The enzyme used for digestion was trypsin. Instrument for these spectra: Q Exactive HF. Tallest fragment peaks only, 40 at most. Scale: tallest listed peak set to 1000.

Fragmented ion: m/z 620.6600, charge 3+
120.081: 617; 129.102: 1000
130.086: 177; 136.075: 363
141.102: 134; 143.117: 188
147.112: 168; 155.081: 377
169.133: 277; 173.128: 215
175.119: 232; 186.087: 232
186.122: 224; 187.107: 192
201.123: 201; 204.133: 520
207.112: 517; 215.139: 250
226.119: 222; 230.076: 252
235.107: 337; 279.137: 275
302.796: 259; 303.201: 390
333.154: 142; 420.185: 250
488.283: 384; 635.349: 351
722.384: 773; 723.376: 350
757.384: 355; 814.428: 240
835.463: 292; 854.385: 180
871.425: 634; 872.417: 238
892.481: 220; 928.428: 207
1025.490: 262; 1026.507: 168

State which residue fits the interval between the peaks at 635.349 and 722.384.
Between the peaks lies a gap of 87.035, matching serine (S), for which the residue mass is 87.032.

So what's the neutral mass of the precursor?
The calculation (m/z − 1.00728) × 3 returns 1858.958 Da.

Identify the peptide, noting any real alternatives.
DKVREENPGISFGQVGK
Confidence: 0.99

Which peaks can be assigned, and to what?
  147.112 y1 +K
  204.133 y2 +G
  303.201 y3 +V
  488.283 y5 +GQ
  635.349 y6 +F
  722.384 y7 +S
  835.463 y8 +I
  892.481 y9 +G
  757.384 b6
  871.425 b7 +N
  1025.490 b9 +PG
  129.102 y1-H2O
  130.086 y1-NH3
  186.122 y2-H2O
  187.107 y2-NH3
  226.119 b2-H2O
  854.385 b7-NH3
  155.081 int. PG
  173.128 int. IS-CO
  186.087 int. GQ
  201.123 int. IS
  207.112 int. SF-CO
  235.107 int. SF
  333.154 int. FGQ
  420.185 int. SFGQ
  120.081 F immonium

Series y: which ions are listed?
y1, y2, y3, y5, y6, y7, y8 and y9.